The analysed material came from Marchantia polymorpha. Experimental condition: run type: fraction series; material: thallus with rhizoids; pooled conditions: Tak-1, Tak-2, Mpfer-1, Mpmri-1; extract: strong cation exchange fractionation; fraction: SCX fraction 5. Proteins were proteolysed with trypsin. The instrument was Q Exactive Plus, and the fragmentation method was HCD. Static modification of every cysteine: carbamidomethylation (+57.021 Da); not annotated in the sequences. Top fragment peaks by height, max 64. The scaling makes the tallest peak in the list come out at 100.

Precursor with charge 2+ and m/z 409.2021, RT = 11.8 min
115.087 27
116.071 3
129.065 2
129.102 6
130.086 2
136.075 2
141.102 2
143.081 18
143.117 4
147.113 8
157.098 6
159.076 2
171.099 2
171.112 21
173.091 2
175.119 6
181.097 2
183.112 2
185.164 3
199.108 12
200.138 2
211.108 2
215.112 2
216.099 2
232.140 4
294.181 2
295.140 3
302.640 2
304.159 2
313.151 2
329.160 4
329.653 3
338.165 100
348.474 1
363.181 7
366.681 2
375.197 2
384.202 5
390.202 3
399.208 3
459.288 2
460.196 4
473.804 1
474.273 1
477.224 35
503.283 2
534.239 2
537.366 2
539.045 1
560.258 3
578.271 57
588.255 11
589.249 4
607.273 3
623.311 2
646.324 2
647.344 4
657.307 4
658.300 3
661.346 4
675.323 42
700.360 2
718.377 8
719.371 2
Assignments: 175.12 y1 | 232.14 y2 | 363.18 y3 | 477.22 y4 | 578.27 y5 | 675.32 y6 | 338.17 y6++ | 143.08 b2 | 215.11 y2-NH3 | 460.20 y4-NH3 | 560.26 y5-H2O | 657.31 y6-H2O | 658.30 y6-NH3 | 329.16 y6-H2O++ | 329.65 y6-NH3++ | 115.09 a2 | 171.11 int. PT-CO | 181.10 int. PT-H2O | 199.11 int. PT | 216.10 int. TN | 295.14 int. PTN-H2O | 313.15 int. PTN
Candidate peptides:
- AAPTNMGR | 99%
Modifications: none; Elemental formula: C32H56N12O11S; Monoisotopic mass: 816.3912 Da; Precursor error: -1.9 ppm; Explained intensity: 74%; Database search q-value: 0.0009; Observed mass: 816.390 Da